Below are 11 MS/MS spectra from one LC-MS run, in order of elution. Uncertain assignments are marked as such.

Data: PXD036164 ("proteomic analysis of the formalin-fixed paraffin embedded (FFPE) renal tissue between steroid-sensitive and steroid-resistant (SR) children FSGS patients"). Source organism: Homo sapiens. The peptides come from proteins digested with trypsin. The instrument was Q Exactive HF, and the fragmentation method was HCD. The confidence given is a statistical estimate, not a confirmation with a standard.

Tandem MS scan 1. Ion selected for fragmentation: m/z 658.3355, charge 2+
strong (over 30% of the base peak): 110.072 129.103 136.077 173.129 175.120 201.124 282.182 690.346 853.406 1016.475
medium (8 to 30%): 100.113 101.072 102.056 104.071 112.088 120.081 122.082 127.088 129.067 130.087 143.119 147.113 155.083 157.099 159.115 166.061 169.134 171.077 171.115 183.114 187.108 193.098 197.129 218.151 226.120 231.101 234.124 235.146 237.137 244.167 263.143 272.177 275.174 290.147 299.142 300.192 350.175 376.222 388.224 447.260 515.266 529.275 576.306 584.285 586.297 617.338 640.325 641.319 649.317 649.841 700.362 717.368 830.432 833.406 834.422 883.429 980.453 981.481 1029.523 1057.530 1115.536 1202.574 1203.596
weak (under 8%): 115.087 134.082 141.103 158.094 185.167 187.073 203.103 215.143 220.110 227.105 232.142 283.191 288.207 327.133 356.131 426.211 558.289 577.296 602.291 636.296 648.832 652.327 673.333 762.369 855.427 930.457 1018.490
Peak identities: no assignments
Possible sequences: unidentified
Neutral mass: 1314.656 Da

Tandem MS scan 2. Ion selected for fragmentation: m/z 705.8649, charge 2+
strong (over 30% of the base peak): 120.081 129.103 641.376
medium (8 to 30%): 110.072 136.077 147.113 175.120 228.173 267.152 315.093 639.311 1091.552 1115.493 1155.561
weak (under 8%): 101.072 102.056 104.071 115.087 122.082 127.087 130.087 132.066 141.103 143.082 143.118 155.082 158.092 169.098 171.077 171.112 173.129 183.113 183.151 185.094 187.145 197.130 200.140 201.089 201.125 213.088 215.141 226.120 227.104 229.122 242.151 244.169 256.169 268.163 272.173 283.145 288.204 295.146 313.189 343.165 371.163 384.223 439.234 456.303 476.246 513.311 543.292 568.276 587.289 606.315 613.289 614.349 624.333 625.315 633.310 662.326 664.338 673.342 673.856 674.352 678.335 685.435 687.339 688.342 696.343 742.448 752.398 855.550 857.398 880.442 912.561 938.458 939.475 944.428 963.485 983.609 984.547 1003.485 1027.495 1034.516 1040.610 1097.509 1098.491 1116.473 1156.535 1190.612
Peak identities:
175.120 → y1 +R
476.246 → y4 +SVD
639.311 → y5 +Y
752.398 → y6 +L
880.442 → y7 +Q
1027.495 → y8 +M[Oxidation]
1155.561 → y10 +GA
256.169 → b2 +[Carbamidomethyl]-VV
313.189 → b3 +G
384.223 → b4 +A
158.092 → y1-17
1091.552 → y10-64
129.103 → a1
228.173 → a2
673.856 → prec-64^2
101.072 → imm(Q)
136.077 → imm(Y)
674.352 → prec-64^2 M+1
Possible sequences: {"[Carbamidomethyl]-VVGAM[Oxidation]QLYSVDR": "favoured"}
Neutral mass: 1409.715 Da

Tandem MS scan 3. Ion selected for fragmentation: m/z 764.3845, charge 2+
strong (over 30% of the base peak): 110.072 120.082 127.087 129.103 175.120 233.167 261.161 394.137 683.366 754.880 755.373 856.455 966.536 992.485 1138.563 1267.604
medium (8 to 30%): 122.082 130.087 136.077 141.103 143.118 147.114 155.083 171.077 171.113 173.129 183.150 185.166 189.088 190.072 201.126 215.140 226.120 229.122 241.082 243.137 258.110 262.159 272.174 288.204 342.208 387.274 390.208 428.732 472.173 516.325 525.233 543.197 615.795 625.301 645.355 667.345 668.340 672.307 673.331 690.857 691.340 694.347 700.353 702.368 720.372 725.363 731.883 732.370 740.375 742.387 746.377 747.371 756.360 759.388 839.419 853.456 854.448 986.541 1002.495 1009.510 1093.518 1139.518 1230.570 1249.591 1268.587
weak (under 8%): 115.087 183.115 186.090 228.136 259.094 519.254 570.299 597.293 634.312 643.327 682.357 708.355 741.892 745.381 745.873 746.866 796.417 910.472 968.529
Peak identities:
175.120 → y1 +R
288.204 → y2 +L
387.274 → y3 +V
516.325 → y4 +E
645.355 → y5 +E
702.368 → y6 +G
759.388 → y7 +G
856.455 → y8 +P
428.732 → y8^2
1009.510 → y9 +H[Oxidation]
1138.563 → y10 +E
1267.604 → y11 +E
634.312 → y11^2
690.857 → y12^2 +L
261.161 → b2 +FL
390.208 → b3 +E
519.254 → b4 +E
672.307 → b5 +H[Oxidation]
742.387 → y7-17
839.419 → y8-17
992.485 → y9-17
1249.591 → y11-18
625.301 → y11-18^2
233.167 → a2
755.373 → prec-18^2
127.087 → int PG-28
155.083 → int PG
215.140 → int LE-28
241.082 → int EE-18
243.137 → int LE
259.094 → int EE
525.233 → int LEEH[Oxidation]
110.072 → imm(H)
120.082 → imm(F)
Possible sequences: {"FLEEH[Oxidation]PGGEEVLR": "probable"}
Molecular formula: C67H102N18O23; Share of listed intensity explained: 51%; Protein match: Cytochrome b5 (CYB5A, P00167); Residues: 40-52; Neutral mass: 1526.754 Da

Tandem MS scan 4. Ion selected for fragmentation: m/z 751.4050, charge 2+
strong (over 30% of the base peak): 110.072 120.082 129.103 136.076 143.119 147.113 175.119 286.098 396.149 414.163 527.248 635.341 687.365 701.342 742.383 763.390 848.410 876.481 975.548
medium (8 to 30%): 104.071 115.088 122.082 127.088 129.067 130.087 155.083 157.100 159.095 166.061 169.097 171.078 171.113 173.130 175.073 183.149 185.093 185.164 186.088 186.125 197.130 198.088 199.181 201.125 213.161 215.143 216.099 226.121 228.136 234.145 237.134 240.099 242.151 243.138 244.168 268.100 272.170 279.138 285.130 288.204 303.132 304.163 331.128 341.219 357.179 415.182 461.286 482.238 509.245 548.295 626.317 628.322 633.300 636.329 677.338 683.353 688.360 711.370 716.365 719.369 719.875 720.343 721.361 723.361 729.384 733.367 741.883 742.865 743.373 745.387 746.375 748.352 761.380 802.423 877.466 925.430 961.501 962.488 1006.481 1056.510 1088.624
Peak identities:
147.113 → y1 +K
234.145 → y2 +S
635.341 → y7
763.390 → y8 +Q
876.481 → y9 +I
975.548 → y10 +V
1088.624 → y11 +I
414.163 → b3 +[Formyl]-EQQ
527.248 → b4 +I
626.317 → b5 +V
129.103 → y1-18
130.087 → y1-17
745.387 → y8-18
746.375 → y8-17
396.149 → b3-18
509.245 → b4-18
742.383 → prec-18^2
228.136 → int GGL
303.132 → int QSS
341.219 → int QIV
Possible sequences: {"[Formyl]-EQQIVIQSSGGLSK": "probable"}
Molecular formula: C63H108N18O24; Share of listed intensity explained: 30%; Protein match: Stress-70 protein, mitochondrial (HSPA9, P38646); Residues: 542-555; Neutral mass: 1500.795 Da

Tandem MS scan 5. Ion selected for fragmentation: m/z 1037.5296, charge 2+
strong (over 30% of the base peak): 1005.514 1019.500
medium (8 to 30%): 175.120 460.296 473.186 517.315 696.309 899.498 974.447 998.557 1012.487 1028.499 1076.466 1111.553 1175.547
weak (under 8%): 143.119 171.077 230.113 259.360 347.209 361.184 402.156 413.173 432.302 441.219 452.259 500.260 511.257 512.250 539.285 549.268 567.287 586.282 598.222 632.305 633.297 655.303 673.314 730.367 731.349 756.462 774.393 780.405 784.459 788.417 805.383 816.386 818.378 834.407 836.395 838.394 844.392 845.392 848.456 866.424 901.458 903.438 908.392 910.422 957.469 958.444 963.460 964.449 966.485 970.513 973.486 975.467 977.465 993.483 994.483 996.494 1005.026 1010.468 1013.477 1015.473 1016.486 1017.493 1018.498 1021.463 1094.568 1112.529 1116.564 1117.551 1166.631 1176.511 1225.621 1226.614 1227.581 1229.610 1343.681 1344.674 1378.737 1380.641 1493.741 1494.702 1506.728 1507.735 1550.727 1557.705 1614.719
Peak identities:
175.120 → y1 +R
361.184 → y3 +GE
549.268 → y5 +ST
696.309 → y6 +M[Oxidation]
908.392 → y8 +PD
1076.466 → y10 +PA
1175.547 → y11 +V
1557.705 → y15
1614.719 → y16 +G
347.209 → b3 +K[Methyl]GF
460.296 → b4 +I
517.315 → b5 +G
784.459 → b8 +PGI
899.498 → b9 +D
998.557 → b10 +V
1378.737 → b14
632.305 → y6-64
957.469 → y19-18^2
1507.735 → b15-18
1005.514 → prec-64^2
1028.499 → prec-18^2
Possible sequences: {"K[Methyl]GFIGPGIDVPAPDM[Oxidation]STGER": "probable"}
Molecular formula: C90H144N24O30S; Share of listed intensity explained: 42%; Protein match: Glutamate dehydrogenase 1, mitochondrial (GLUD1, P00367); Residues: 212-231; Neutral mass: 2073.045 Da

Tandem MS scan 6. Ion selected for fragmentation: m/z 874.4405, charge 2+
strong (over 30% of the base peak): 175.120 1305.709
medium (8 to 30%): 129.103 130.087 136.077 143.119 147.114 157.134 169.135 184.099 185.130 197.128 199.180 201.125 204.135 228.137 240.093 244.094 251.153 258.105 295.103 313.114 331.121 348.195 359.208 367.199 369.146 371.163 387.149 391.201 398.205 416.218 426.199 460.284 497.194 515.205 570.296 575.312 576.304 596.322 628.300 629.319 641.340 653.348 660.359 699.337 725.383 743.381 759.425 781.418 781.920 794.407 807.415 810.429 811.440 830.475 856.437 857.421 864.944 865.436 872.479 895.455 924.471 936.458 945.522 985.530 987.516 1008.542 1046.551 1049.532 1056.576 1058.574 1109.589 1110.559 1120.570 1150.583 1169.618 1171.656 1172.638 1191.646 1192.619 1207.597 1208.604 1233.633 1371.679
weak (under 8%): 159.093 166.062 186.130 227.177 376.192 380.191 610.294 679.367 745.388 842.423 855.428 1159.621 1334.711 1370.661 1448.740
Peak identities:
175.120 → y1 +R
460.284 → y4 +LTA
660.359 → y6 +AE
807.415 → y7 +M[Oxidation]
936.458 → y8 +E
1049.532 → y9 +L
1120.570 → y10 +A
1233.633 → y11 +L
258.105 → b2 +[Formyl]-TQ
387.149 → b3 +E
515.205 → b4 +Q
628.300 → b5 +L
699.337 → b6 +A
985.530 → y9-64
1056.576 → y10-64
240.093 → b2-18
369.146 → b3-18
497.194 → b4-18
610.294 → b5-18
794.407 → b7-18
865.436 → prec-18^2
Possible sequences: {"[Formyl]-TQEQLALEM[Oxidation]AELTAR": "favoured", "T[Formyl]QEQLALEM[Oxidation]AELTAR": "outside chance"}
Localization is not certain.
Protein match: Moesin (MSN, P26038); Residues: 413-427; Neutral mass: 1746.866 Da

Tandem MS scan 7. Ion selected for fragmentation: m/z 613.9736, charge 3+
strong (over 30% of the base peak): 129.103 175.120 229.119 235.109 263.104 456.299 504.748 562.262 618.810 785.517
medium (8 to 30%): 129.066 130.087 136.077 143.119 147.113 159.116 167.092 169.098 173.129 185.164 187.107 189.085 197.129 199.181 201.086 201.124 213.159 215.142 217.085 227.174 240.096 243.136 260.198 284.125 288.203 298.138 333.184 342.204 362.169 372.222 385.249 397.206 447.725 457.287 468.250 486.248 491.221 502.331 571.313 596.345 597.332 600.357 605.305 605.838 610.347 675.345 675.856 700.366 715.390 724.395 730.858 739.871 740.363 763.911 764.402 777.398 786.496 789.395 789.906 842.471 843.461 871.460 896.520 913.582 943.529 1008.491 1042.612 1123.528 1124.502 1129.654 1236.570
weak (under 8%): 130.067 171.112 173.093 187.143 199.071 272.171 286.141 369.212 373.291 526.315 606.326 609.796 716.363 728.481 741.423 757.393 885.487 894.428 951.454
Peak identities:
175.120 → y1 +R
288.203 → y2 +L
385.249 → y3 +P
456.299 → y4 +A
571.313 → y5 +D
700.366 → y6 +E
894.428 → y7 +H[Carbamidomethyl]
447.725 → y7^2
951.454 → y8 +G
1008.491 → y9 +G
504.748 → y9^2
1123.528 → y10 +D
562.262 → y10^2
618.810 → y11^2 +L
675.345 → y12^2 +I
739.871 → y13^2 +E
789.395 → y14^2 +V
263.104 → b2 +DF
362.169 → b3 +V
491.221 → b4 +E
609.796 → y11-18^2
730.858 → y13-18^2
235.109 → a2
284.125 → int DAP
286.141 → int LDG
342.204 → int VEI
Possible sequences: {"DFVEILDGGH[Carbamidomethyl]EDAPLR": "favoured", "DFVEILDGGHE[Carbamidomethyl]DAPLR": "outside chance"}
Localization is not certain.
Neutral mass: 1838.899 Da

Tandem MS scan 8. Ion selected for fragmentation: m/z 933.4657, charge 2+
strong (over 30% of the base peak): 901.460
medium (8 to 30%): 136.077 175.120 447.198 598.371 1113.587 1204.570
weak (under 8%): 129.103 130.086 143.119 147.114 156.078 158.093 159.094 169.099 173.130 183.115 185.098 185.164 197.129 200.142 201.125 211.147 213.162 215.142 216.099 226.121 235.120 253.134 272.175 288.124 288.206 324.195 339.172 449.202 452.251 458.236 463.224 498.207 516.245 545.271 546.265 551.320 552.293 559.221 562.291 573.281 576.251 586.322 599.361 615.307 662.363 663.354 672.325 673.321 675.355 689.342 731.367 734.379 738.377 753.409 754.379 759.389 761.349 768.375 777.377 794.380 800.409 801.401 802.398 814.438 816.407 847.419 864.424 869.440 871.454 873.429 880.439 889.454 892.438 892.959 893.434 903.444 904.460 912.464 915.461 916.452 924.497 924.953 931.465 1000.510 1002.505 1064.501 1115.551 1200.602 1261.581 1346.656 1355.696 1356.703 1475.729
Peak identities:
175.120 → y1 +R
662.363 → y6
777.377 → y7 +D
864.424 → y8 +S
1064.501 → y10 +EA
447.198 → b3 +[Formyl]-RFD
576.251 → b4 +E
802.398 → b6 +IL
931.465 → b7 +E
1002.505 → b8 +A
545.271 → b9^2 +S
1204.570 → b10 +D
1261.581 → b11 +G
761.349 → b13^2 +IM[Oxidation]
158.093 → y1-17
598.371 → y6-64
759.389 → y7-18
1000.510 → y10-64
1113.587 → y11-64
559.221 → b4-17
901.460 → prec-64^2
924.953 → prec-17^2
Possible sequences: {"[Formyl]-RFDEILEASDGIM[Oxidation]VAR": "favoured"}
Neutral mass: 1864.917 Da

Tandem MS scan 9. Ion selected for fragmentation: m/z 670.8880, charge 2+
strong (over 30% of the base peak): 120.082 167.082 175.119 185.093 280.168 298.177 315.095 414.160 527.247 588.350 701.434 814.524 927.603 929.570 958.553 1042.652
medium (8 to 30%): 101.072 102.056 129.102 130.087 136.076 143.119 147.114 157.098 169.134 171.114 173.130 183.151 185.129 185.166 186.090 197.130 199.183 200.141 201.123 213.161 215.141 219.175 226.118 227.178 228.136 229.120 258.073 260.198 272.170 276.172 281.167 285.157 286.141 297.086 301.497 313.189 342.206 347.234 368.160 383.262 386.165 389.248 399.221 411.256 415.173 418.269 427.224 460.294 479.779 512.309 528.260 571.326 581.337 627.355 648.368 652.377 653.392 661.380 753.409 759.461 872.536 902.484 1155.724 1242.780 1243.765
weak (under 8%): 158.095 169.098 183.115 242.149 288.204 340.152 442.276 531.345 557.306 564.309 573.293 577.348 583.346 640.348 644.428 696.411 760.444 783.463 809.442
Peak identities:
175.119 → y1 +R
389.248 → y3 +LT
460.294 → y4 +A
588.350 → y5 +Q
701.434 → y6 +L
814.524 → y7 +L
927.603 → y8 +L
258.073 → b2 +[Formyl]-ND
315.095 → b3 +G
414.160 → b4 +V
527.247 → b5 +L
753.409 → b7 +LL
158.095 → y1-17
442.276 → y4-18
571.326 → y5-17
297.086 → b3-18
313.189 → int LQA
101.072 → imm(Q)
Possible sequences: {"[Formyl]-NDGVLLLQALTR": "probable"}
Molecular formula: C58H101N17O19; Share of listed intensity explained: 32%; Protein match: General vesicular transport factor p115 (USO1, O60763); Residues: 184-195; Neutral mass: 1339.761 Da

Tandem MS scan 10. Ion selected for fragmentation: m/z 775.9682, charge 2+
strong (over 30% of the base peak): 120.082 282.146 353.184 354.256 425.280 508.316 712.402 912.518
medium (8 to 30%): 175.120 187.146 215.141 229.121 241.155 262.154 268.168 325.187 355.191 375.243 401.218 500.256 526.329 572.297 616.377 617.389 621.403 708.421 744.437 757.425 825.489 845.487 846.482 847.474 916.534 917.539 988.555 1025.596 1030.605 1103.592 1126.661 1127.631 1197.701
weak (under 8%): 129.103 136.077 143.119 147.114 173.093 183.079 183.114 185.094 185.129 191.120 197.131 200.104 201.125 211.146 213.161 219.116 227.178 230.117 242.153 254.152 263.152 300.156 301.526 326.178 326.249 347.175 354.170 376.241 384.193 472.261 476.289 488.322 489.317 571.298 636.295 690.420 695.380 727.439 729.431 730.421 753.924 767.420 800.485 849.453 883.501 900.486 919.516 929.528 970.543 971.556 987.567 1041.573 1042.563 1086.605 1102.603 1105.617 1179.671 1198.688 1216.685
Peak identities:
175.120 → y1 +R
401.218 → y3 +PE
712.402 → y6 +PIT
825.489 → y7 +I
912.518 → y8 +S
1025.596 → y9 +L
1126.661 → y10 +T
1197.701 → y11 +A
241.155 → b2 +[Formyl]-VL
425.280 → b4 +LA
526.329 → b5 +T
384.193 → y3-17
695.380 → y6-17
1179.671 → y11-18
508.316 → b5-18
621.403 → b6-18
708.421 → b7-18
213.161 → a2
326.249 → a3
Possible sequences: {"[Formyl]-VLLATLSIPITPER": "probable"}
Molecular formula: C71H123N17O21; Share of listed intensity explained: 36%; Protein match: Eukaryotic translation initiation factor 3 subunit A (EIF3A, Q14152); Residues: 322-335; Neutral mass: 1549.922 Da

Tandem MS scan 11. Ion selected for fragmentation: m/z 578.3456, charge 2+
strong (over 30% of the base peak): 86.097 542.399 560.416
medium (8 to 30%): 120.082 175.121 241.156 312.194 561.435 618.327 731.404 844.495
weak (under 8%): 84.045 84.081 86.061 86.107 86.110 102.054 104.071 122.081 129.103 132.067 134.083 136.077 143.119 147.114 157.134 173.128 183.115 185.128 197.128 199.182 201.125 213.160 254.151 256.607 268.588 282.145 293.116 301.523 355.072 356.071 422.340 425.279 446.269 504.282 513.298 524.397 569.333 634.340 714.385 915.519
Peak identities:
175.121 → y1 +R
504.282 → y4 +TLD
618.327 → y5 +N
731.404 → y6 +L
844.495 → y7 +L
915.519 → y8 +A
241.156 → b2 +[Formyl]-LV
312.194 → b3 +A
425.279 → b4 +L
714.385 → y6-17
213.160 → a2
569.333 → prec-18^2
86.097 → imm(L/I)
Possible sequences: {"[Formyl]-LVALLNTLDR": "probable"}
Molecular formula: C51H90N14O16; Share of listed intensity explained: 40%; Protein match: Serine/threonine-protein phosphatase 2A activator (PTPA, Q15257); Residues: 112-121; Neutral mass: 1154.677 Da